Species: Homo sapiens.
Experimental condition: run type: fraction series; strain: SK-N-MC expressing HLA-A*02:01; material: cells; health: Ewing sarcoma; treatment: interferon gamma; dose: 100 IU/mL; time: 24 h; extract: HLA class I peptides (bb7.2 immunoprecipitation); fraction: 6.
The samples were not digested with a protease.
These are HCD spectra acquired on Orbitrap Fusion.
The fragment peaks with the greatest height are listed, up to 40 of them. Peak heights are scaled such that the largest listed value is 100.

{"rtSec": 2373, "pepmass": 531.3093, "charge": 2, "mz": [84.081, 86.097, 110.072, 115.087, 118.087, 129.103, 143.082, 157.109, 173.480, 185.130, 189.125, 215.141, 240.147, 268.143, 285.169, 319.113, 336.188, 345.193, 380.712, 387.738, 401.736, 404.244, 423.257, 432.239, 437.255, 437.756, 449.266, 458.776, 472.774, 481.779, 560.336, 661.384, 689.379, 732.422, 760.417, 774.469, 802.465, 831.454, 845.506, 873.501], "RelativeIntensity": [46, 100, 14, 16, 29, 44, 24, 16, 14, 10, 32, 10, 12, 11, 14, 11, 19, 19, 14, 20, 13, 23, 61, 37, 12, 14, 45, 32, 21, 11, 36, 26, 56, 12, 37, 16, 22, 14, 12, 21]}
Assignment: RQFKEIAAV
Est. probability: 99%
Not ruled out: none
Modified residues: none
Elemental formula: C48H80N14O13
Monoisotopic mass: 1060.6029 Da
Explained intensity: 62%
Cleavages seen: 7 of 8
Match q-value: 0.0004
Organism: Homo sapiens
Order not fixed by the main ion series: R1-Q2
Interpreted peaks: 84.081 = immonium K-17; 86.097 = immonium L/I; 115.087 = AA-28 internal; 118.087 = y1; 143.082 = AA internal; 185.130 = IA internal; 189.125 = y2; 268.143 = b2-17; 285.169 = b2; 336.188 = b5-18(2+); 345.193 = b5(2+); 401.736 = b6(2+); 404.244 = a3; 432.239 = b3; 437.255 = b7(2+); 472.774 = b8(2+); 560.336 = b4; 661.384 = a5; 689.379 = b5; 774.469 = a6; 802.465 = b6; 845.506 = a7; 873.501 = b7